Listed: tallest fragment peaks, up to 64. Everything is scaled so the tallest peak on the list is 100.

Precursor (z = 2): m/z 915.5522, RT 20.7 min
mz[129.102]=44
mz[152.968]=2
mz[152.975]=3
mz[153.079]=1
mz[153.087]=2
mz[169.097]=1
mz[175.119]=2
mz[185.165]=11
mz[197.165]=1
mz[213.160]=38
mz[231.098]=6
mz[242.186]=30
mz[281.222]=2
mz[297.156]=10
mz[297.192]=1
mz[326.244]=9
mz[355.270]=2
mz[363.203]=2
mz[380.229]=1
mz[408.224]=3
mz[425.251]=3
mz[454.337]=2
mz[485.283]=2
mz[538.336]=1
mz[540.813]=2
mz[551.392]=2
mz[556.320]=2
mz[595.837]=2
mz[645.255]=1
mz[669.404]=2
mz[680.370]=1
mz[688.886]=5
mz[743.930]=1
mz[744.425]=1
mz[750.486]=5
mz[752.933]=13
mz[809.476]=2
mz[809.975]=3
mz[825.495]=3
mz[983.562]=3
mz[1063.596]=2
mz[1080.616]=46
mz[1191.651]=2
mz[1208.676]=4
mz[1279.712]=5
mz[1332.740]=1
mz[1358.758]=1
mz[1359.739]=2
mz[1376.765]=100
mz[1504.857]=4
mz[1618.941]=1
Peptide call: VLLKPAQPGTGVIAGGPVR (0.99)
Formula: C83H144N24O22
Theoretical neutral mass: 1829.0887 Da
Precursor mass error: +0.6 ppm
Share of listed intensity explained: 82%
Fragment ions: y_1 (175.12); y_5 (485.28); y_6 (556.32); y_7 (669.40); y_9 (825.50); y_11 (983.56); y_12 (1080.62); y_12²⁺ (540.81); y_13 (1208.68); y_14 (1279.71); y_15 (1376.77); y_15²⁺ (688.89); y_16 (1504.86); y_16²⁺ (752.93); y_17²⁺ (809.48); b_2 (213.16); b_3 (326.24); b_4 (454.34); b_5 (551.39); b_7 (750.49); y_12-NH3 (1063.60); y_13-NH3 (1191.65); y_13-H2O²⁺ (595.84); y_15-H2O (1358.76); y_15-NH3 (1359.74); y_15-NH3²⁺ (680.37); y_16-H2O²⁺ (743.93); y_16-NH3²⁺ (744.43); a_2 (185.17); internal PA (169.10); internal LK (242.19); internal PAQ (297.16); internal KPA (297.19); internal LLK (355.27); internal KPAQ (425.25); y_17²⁺ 13C (809.98)

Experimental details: The proteins underwent trypsin digestion. Acquisition details: instrument Q Exactive, fragmentation HCD.